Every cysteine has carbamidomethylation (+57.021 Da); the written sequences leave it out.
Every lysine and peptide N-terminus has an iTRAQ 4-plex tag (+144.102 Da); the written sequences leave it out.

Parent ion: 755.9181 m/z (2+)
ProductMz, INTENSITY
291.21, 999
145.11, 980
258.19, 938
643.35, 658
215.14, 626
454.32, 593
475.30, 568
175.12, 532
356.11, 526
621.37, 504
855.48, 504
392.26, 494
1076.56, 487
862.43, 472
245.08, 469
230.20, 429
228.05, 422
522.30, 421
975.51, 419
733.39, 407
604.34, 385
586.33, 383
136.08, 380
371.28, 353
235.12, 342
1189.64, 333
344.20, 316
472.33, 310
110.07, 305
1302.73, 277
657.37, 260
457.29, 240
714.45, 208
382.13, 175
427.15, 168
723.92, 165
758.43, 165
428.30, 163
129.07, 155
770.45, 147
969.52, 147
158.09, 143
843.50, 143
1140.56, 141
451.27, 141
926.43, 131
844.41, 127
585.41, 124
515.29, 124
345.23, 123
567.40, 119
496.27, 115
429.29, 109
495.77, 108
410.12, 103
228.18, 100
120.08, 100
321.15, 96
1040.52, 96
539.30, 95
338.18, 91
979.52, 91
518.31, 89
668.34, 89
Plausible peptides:
- LITLEEEM[Oxidation]TK: very high, 99%
Mods: oxidation on M8 | Formula: C60[13C]6H115N13[15N]2O22S | Error: +0.8 ppm | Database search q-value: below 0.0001 | Organism: Mus musculus | Measured neutral mass: 1509.822 Da
Ions assigned: y1 at 291.21, y2 at 392.26, y3 at 539.30, y4 at 668.34, y6 at 926.43, y8 at 1140.56, b1 at 258.19, b2 at 371.28, b3 at 472.33, b4 at 585.41, b5 at 714.45, b6 at 843.50, y3-CH4SO at 475.30, y4-CH4SO at 604.34, y5-CH4SO at 733.39, y6-CH4SO at 862.43, y7-CH4SO at 975.51, y8-CH4SO at 1076.56, y9-CH4SO at 1189.64, b3-H2O at 454.32, b4-H2O at 567.40, a1 at 230.20, p-CH4SO(2+) at 723.92, whole tag at 145.11

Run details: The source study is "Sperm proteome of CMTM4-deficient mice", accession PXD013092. The analysed material came from Mus musculus. The sample: material: sperm; itraq mix: Cmtm4 knockout and wild type. The protease used was trypsin. Run on Q Exactive.